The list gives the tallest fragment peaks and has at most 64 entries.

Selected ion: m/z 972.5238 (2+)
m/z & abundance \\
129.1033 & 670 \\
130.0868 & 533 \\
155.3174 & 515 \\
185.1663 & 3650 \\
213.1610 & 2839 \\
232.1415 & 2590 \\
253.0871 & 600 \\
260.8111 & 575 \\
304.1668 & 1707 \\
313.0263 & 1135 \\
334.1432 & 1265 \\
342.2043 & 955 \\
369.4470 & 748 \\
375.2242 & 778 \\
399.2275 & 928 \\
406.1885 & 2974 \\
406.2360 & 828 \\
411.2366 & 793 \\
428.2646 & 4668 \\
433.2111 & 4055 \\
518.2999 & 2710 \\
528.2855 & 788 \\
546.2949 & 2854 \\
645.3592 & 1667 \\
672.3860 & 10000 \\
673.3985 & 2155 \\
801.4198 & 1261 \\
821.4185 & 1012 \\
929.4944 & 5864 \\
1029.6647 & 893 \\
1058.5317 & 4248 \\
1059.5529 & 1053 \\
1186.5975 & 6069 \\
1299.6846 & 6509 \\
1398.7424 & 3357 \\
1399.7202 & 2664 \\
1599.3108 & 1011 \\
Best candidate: VIEGFVIQEGAEPFPVGR [99%]
Molecular formula: C90H138N22O26; Precursor mass error: +9.1 ppm; Intensity explained: 79%; Cleavages seen: 12 of 17; From protein: Polyhomeotic-like protein 2 (PHC2, Q8IXK0); Protein's organism: Homo sapiens; Precursor neutral mass: 1943.033 Da; Residues the ladder does not order: V1-I2, G10-A11, P13-F14, P15-V16, G17-R18
Peak assignments:
185.1663	a2
213.1610	b2
232.1415	y2
304.1668	internal-GFV
334.1432	internal-EGF
342.2043	b3
399.2275	b4
411.2366	y4-17
428.2646	y4
433.2111	internal-EGFV
518.2999	a5
528.2855	b5-18
546.2949	b5
645.3592	b6
672.3860	y6
801.4198	y7
929.4944	y9
1058.5317	y10
1186.5975	y11
1299.6846	y12
1398.7424	y13

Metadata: The sample analysed here came from Homo sapiens. Spectra were acquired by HCD fragmentation.